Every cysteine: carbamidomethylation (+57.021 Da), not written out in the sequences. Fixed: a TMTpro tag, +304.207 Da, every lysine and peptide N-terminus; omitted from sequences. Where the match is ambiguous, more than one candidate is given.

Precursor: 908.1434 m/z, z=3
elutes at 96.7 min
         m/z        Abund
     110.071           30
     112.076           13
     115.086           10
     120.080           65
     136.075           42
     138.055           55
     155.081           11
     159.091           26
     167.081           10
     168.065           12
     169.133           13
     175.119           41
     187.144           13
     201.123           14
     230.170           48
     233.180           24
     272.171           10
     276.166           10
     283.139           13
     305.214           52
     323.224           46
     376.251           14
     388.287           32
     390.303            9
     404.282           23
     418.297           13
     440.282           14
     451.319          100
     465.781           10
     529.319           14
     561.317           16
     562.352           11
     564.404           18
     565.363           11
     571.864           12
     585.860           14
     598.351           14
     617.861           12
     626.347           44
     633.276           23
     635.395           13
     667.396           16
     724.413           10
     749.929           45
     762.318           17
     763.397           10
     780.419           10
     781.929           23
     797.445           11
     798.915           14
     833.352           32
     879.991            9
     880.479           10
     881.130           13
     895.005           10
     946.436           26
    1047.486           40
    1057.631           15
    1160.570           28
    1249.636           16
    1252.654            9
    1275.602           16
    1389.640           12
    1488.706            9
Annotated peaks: {"y1": 175.119, "y2": 272.171, "y5": 633.276, "y6": 762.318, "y7": 833.352, "y8": 946.436, "y9": 1047.486, "y10": 1160.570, "y11": 1275.602, "y12": 1389.640, "y13": 1488.706, "b7^2+": 561.317, "b8^2+": 617.861, "b9^2+": 667.396, "b10^2+": 724.413, "b11^2+": 781.929, "b7-CH4SO": 1057.631, "b13-H2O^2+": 879.991, "b13-NH3^2+": 880.479, "whole tag": 305.214}
Putative IDs:
1) M[Oxidation]RDVVLSIVNDLTIAESNCPR (prob. 0.99)
Modifications: oxidation on M1 | Molecular formula: C108[13C]7H197N31[15N]2O38S2 | Theoretical neutral mass: 2721.4114 Da | Precursor error: -1.1 ppm | Share of listed intensity explained: 30% | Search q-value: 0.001 | Order taken from the database: M1-S7, S17-C19

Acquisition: The sample comes from Homo sapiens. Cleavage enzyme: trypsin. Acquisition details: instrument Orbitrap Exploris 480, fragmentation HCD.